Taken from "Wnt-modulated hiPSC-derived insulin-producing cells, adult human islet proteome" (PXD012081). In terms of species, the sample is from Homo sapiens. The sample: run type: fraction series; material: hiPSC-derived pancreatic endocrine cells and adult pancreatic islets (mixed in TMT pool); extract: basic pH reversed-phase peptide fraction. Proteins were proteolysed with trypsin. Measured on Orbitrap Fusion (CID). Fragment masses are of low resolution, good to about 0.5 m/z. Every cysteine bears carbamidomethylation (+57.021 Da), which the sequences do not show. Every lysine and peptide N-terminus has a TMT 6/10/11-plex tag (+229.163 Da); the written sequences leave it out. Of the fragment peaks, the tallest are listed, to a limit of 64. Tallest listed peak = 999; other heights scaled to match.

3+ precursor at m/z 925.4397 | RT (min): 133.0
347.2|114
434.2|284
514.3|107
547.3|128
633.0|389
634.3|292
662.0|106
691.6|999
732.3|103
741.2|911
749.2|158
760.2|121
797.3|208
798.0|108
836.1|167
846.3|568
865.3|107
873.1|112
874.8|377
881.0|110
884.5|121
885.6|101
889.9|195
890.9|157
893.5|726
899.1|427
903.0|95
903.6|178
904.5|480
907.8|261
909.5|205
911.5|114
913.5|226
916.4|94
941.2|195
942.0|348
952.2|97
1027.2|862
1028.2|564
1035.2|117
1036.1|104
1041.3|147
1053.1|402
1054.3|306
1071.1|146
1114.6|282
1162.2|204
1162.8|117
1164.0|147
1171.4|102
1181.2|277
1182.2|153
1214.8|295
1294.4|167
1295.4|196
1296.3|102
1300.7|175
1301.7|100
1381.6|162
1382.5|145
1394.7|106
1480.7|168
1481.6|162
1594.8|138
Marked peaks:
m/z 547.3: y5
m/z 634.3: y6
m/z 749.2: y7
m/z 836.1: y8
m/z 1053.1: y10
m/z 1181.2: y11
m/z 1294.4: y12
m/z 874.8: y17^2+
m/z 899.1: b5
m/z 1027.2: b6
m/z 1381.6: b10
m/z 1480.7: b11
m/z 741.2: b11^2+
m/z 797.3: b12^2+
m/z 941.2: b14^2+
m/z 1071.1: b17^2+
m/z 1114.6: b18^2+
m/z 1300.7: b22^2+
m/z 1035.2: y10-H2O
m/z 865.3: y17-H2O^2+
m/z 1028.2: b6 M+1
m/z 1054.3: y10 M+1
m/z 1182.2: y11 M+1
m/z 1382.5: b10 M+1
m/z 1481.6: b11 M+1
Proposed peptides:
  VM[+15.9949]EM[+15.9949]FQPSAVVLQCGSDSLSGDR	confident
Mods: oxidation on M2 and oxidation on M4; Chemical formula: C112[13C]4H189N30[15N]O41S3; Matched intensity: 46%; Cleavages seen: 12 of 22; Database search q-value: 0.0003; Species: Homo sapiens; Measured neutral mass: 2773.297 Da; Order taken from the database: V1-F5, P7-V10, L19-D22